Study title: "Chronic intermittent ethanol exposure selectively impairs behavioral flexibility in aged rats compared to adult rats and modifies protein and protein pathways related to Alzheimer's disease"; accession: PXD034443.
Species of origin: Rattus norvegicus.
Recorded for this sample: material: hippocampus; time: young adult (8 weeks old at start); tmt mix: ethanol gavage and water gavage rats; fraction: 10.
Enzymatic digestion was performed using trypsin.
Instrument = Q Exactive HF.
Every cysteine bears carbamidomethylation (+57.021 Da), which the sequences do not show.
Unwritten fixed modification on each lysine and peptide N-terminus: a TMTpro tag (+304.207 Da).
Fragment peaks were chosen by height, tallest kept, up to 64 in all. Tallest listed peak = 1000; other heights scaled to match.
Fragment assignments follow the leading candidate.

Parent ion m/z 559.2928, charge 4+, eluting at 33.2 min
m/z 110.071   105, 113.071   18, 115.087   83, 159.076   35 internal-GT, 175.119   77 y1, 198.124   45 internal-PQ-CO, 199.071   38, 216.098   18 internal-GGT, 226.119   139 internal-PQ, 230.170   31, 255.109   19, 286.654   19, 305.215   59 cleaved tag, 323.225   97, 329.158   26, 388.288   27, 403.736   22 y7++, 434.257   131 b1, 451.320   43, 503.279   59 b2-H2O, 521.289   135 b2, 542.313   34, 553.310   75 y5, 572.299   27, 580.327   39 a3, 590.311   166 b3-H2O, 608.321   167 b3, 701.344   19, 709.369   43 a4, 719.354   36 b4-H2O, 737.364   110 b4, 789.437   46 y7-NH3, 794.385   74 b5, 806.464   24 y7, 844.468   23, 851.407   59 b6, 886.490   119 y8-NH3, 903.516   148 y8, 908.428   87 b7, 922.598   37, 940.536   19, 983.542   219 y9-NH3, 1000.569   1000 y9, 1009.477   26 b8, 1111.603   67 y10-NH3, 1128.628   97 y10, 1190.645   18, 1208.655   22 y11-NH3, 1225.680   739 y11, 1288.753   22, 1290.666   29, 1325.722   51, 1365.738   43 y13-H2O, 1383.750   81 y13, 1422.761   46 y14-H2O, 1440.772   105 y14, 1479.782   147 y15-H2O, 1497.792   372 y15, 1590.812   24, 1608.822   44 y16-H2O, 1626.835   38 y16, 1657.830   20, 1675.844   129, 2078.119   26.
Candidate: ESSEGGGTPQPPPRPPSPR
P(correct): 99%
Mods: only the fixed ones
Molecular formula: C89[13C]7H153N27[15N]2O32
Precursor mass error: +0.4 ppm
Share of listed intensity explained: 83%
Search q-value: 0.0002
Source protein: SH3 and multiple ankyrin repeat domains protein 1 (Shank1, Q9WV48)
Order not fixed by the main ion series: P13-R14, P15-P18